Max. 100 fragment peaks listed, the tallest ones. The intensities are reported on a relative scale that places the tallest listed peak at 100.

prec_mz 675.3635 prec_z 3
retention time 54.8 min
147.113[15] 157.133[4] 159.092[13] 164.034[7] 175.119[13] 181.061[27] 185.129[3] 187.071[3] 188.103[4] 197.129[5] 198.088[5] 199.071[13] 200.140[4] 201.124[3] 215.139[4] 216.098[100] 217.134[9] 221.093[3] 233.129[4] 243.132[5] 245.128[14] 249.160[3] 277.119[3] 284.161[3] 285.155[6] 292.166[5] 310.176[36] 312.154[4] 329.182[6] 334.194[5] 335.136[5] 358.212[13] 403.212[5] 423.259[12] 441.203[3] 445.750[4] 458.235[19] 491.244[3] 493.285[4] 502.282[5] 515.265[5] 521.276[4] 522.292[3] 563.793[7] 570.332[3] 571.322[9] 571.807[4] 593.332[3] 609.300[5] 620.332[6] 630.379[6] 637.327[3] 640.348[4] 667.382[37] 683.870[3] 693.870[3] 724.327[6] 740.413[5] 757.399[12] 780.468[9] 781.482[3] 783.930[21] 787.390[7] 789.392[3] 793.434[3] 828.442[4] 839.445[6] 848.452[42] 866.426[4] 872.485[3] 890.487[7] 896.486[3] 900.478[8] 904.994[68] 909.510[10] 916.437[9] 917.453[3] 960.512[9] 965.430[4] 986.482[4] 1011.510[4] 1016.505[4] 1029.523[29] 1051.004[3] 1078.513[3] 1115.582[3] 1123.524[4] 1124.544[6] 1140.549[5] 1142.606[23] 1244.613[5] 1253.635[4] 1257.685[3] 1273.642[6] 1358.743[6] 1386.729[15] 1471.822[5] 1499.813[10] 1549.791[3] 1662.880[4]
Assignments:
216.098 → b2
904.994 → y15^2
848.452 → y14^2
667.382 → y5
310.176 → y2
783.930 → y13^2
458.235 → int RDSV
147.113 → y1
245.128 → int PF
199.071 → b2-NH3
358.212 → int LPF
423.259 → y3
909.510 → y7
217.134 → int PF-CO
780.468 → y6
960.512 → y16-NH3^2
329.182 → b3
839.445 → y14-H2O^2
1244.613 → b11
243.132 → int IE
292.166 → y2-H2O
740.413 → y12^2
198.088 → b2-H2O
334.194 → y5^2
521.276 → int PFLY
188.103 → a2
215.139 → int IE-CO
1016.505 → b9
312.154 → b3-NH3
441.203 → b4-NH3
570.332 → y4
683.870 → y11^2
896.486 → y15-NH3^2
201.124 → int SI
Top hit: SQIESIRDSVELPFLYK (confident)
Chemical formula: C92H146N22O29
Calculated mass: 2023.0626 Da
Precursor mass error: +3.0 ppm
Explained intensity: 56%
Backbone bonds with an ion: 13 of 16
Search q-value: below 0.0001
Observed mass: 2023.069 Da

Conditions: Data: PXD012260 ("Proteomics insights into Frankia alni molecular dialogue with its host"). Sample species: Frankia alni ACN14a. Cleavage enzyme: trypsin. Instrument = Q Exactive.